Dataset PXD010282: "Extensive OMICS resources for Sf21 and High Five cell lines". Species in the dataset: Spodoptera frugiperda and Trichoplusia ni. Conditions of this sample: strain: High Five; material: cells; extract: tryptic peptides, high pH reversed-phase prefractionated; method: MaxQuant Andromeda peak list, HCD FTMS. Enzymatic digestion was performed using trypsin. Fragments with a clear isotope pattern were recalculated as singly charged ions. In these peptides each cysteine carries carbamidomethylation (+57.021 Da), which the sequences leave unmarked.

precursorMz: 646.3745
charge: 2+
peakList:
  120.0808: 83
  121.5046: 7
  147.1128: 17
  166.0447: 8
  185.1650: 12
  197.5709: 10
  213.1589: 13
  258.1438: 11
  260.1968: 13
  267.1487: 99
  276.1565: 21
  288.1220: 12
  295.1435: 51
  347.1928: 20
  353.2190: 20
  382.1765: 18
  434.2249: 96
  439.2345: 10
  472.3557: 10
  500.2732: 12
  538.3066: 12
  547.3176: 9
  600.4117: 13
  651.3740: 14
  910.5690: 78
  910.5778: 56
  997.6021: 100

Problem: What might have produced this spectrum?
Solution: FFSPNVQVLLK - confident, 99%

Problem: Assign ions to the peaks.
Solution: y9 at 997.60, a2 at 267.15, immonium F at 120.08, y8 at 910.57, b2 at 295.14, b3 at 382.18, y1 at 147.11, y5 at 600.41, y2 at 260.20, internal VL at 213.16, internal VL-CO at 185.17, y4 at 472.36

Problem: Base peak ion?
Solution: Peak m/z 997.6021 -> y9: the last 9 residues (SPNVQVLLK), charge 1+.

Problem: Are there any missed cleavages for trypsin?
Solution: Zero.